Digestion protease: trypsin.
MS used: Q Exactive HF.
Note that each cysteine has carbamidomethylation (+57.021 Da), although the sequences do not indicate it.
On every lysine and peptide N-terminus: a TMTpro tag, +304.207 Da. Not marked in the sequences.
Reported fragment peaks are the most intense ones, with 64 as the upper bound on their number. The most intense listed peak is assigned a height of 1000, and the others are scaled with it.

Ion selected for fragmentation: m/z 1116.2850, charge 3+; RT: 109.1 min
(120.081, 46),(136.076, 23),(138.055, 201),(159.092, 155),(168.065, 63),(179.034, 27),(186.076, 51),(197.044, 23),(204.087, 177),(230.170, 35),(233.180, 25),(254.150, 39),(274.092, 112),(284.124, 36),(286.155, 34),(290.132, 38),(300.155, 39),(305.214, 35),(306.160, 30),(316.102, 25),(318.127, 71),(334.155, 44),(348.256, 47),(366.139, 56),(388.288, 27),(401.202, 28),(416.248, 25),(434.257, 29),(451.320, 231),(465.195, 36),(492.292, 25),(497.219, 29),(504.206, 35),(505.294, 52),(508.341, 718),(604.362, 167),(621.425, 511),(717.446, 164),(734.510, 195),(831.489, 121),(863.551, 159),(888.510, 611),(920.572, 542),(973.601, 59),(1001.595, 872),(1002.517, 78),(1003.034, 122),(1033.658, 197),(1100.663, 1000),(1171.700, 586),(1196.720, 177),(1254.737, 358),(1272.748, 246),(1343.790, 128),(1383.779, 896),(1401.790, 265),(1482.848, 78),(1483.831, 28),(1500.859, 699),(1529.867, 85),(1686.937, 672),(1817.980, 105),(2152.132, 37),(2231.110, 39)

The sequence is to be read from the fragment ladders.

Taking the precursor at m/z 1116.2850 with its charge of 3+, we get a neutral mass of 3345.833 Da.

The y series is read from the C-terminus and starts from water plus a proton (19.018):
y1 451.320: +432.302 = K(+304.21)
y2 508.341: +57.021 = G
y3 621.425: +113.084 = L/I
y4 734.510: +113.085 = L/I
y5 863.551: +129.041 = E
y6 920.572: +57.021 = G
y7 1033.658: +113.086 = L/I
y8 1196.720: +163.062 = Y
y9 1343.790: +147.070 = F
y10 1529.867: +186.077 = W
From the end of the y ladder to the whole peptide (MH+): 1816.97 = residues left unassigned

b series from the N-terminal end, starting value H+ (1.007):
b1 434.257: +433.250 = E with the terminal +304.21
b2 505.294: +71.037 = A
b3 604.362: +99.068 = V
b4 717.446: +113.084 = L/I
b5 831.489: +114.043 = N
b6 888.510: +57.021 = G
b7 1001.595: +113.085 = L/I
b8 1100.663: +99.068 = V
b9 1171.700: +71.037 = A
b10 1272.748: +101.048 = T
b11 1401.790: +129.042 = E
b12 1500.859: +99.069 = V
b13 1686.937: +186.078 = W
b14 1817.980: +131.043 = M

Answer: the peptide is EAVLNGLVATEVWMWFYIGEIIGK, with calculated mass 3345.833 Da. The mass differences alone cannot distinguish L from I.

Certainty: very likely
Other candidates: EAVLNGLVATEVWMWFYIGEILGK [long shot]
Annotation (top candidate): 451.320 = y1, 508.341 = y2, 621.425 = y3, 734.510 = y4, 863.551 = y5, 920.572 = y6, 1033.658 = y7, 1196.720 = y8, 1343.790 = y9, 1529.867 = y10, 434.257 = b1, 505.294 = b2, 604.362 = b3, 717.446 = b4, 831.489 = b5, 888.510 = b6, 1001.595 = b7, 1100.663 = b8, 1171.700 = b9, 1272.748 = b10, 1401.790 = b11, 1500.859 = b12, 1686.937 = b13, 1817.980 = b14, 1254.737 = b10-H2O, 1383.779 = b11-H2O, 1482.848 = b12-H2O, 1483.831 = b12-NH3, 973.601 = a7, 286.155 = int. VW, 290.132 = int. WM-CO, 300.155 = int. IGE, 306.160 = int. WF-CO, 318.127 = int. WM, 334.155 = int. WF, 401.202 = int. VATE, 465.195 = int. MWF, 497.219 = int. WFY, 504.206 = int. WMW, 120.081 = immonium F, 136.076 = immonium Y, 159.092 = immonium W, 305.214 = cleaved tag